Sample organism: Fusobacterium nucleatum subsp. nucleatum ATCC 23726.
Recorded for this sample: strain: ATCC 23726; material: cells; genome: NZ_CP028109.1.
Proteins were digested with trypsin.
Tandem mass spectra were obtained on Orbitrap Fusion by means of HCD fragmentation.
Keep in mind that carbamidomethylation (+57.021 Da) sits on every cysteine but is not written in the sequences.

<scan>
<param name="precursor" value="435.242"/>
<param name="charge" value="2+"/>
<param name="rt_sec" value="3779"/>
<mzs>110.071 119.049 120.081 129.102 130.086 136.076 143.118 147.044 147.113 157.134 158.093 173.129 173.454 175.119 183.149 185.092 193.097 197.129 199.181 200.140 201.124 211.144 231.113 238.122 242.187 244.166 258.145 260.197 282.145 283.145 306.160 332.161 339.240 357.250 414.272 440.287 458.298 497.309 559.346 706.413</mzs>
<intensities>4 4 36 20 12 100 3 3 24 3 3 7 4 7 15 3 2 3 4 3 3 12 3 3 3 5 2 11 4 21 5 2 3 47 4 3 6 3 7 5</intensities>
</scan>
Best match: YFTTPLK [99%]
Mods: none
Intensity explained: 79%
Bond coverage: 6 of 6
Marked peaks: {"Imm-Y": 136.076, "y3": 357.250, "Imm-F": 120.081, "y1": 147.113, "a2": 283.145, "y1-H2O": 129.102, "int PL-CO": 183.149, "y1-NH3": 130.086, "int PL": 211.144, "y2": 260.197, "y5": 559.346, "y4": 458.298, "y6": 706.413, "y4-H2O": 440.287, "y2-H2O": 242.187, "y3-H2O": 339.240}